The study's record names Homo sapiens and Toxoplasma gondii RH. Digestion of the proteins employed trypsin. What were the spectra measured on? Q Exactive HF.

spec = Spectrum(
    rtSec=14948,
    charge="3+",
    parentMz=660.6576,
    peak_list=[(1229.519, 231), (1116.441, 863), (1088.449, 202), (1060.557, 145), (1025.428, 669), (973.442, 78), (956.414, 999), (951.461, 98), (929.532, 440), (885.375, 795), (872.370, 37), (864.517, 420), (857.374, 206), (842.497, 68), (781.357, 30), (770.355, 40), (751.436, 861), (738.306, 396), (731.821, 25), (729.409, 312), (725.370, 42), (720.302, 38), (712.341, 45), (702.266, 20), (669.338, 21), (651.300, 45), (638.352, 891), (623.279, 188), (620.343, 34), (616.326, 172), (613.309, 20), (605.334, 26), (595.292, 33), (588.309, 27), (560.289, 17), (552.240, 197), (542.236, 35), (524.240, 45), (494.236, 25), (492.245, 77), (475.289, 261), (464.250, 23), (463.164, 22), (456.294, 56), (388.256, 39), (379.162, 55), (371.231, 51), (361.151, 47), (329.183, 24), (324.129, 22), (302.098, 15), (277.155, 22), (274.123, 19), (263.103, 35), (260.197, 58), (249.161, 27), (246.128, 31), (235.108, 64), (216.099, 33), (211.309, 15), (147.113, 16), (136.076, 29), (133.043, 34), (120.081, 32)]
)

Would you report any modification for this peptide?
Yes. Modification(s): carbamidomethylation on C10.

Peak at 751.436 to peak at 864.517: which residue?
The separation is 113.081, consistent with leucine or isoleucine (L/I) at residue mass 113.084.

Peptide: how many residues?
Residues: 17.

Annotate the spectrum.
  120.08 immonium F
  133.04 immonium C(cam)
  136.08 immonium Y
  147.11 y1+
  216.10 int. SQ
  235.11 int. DF-CO
  246.13 int. C[+57.0215]L-CO
  249.16 int. LY-CO
  260.20 y2+
  263.10 int. DF
  274.12 int. C[+57.0215]L
  277.16 int. LY
  302.10 b3+
  324.13 int. HAD
  329.18 int. SQL
  361.15 int. YSQ-H2O
  371.23 y3-NH3+
  379.16 int. YSQ
  388.26 y3+
  475.29 y4+
  492.25 int. LYSQ
  552.24 b5+
  560.29 y14+++
  620.34 y5-H2O+
  623.28 b6+
  638.35 y5+
  720.30 b7-H2O+
  738.31 b7+
  751.44 y6+
  857.37 a8+
  864.52 y7+
  885.38 b8+
  956.41 b9+
  1088.45 a10+
  1116.44 b10+
  1229.52 b11+

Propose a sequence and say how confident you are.
DEGLHADFAC[+57.0215]LLYSQLK
Reliability: firm, 99%